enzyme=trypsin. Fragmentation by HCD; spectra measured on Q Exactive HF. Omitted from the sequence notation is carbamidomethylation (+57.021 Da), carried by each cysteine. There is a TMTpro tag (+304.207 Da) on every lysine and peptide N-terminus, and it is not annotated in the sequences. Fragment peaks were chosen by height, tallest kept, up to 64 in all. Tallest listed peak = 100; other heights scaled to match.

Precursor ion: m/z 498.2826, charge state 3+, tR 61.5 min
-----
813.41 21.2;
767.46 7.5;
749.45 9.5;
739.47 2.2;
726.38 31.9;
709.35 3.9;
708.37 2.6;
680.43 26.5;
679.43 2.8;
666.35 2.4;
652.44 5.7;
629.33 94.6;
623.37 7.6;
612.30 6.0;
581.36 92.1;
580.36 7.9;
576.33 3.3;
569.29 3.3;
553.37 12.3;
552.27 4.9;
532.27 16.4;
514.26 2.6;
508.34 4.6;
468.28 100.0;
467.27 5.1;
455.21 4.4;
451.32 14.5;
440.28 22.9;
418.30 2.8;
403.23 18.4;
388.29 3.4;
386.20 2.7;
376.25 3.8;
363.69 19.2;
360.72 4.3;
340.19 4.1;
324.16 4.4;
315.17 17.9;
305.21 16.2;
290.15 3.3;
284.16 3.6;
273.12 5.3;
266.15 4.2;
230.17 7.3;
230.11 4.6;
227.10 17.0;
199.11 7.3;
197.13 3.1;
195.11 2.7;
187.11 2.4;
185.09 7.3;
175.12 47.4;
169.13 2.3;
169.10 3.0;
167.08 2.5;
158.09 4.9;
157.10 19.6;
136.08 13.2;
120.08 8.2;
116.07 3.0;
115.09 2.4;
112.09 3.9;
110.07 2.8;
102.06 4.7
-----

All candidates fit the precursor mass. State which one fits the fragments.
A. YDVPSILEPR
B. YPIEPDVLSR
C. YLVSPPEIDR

YLVSPPEIDR, choice C.

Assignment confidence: 99%
Peak assignments: 468.28 is b1 | 629.33 is y5 | 581.36 is b2 | 175.12 is y1 | 726.38 is y6 | 680.43 is b3 | 440.28 is a1 | 813.41 is y7 | 157.10 is SP-28 internal | 363.69 is y6^2 | 403.23 is y3 | 315.17 is y5^2 | 227.10 is PE internal | 532.27 is y4 | 305.21 is intact tag | 136.08 is immonium Y | 553.37 is a2 | 749.45 is b4-18 | 767.46 is b4 | 185.09 is SP internal | 199.11 is PE-28 internal | 612.30 is y5-17 | 652.44 is a3 | 273.12 is y2-17 | 158.09 is y1-17 | 552.27 is PPEID internal | 102.06 is immonium E | 455.21 is PEID internal | 324.16 is PPE internal | 266.15 is VSP-18 internal | 340.19 is PEI internal | 709.35 is y6-17 | 112.09 is immonium R-17 | 284.16 is VSP internal | 290.15 is y2 | 169.10 is VS-18 internal | 195.11 is PP internal | 386.20 is y3-17 | 514.26 is y4-18 | 708.37 is y6-18 | 167.08 is SP-18 internal | 187.11 is VS internal | 739.47 is a4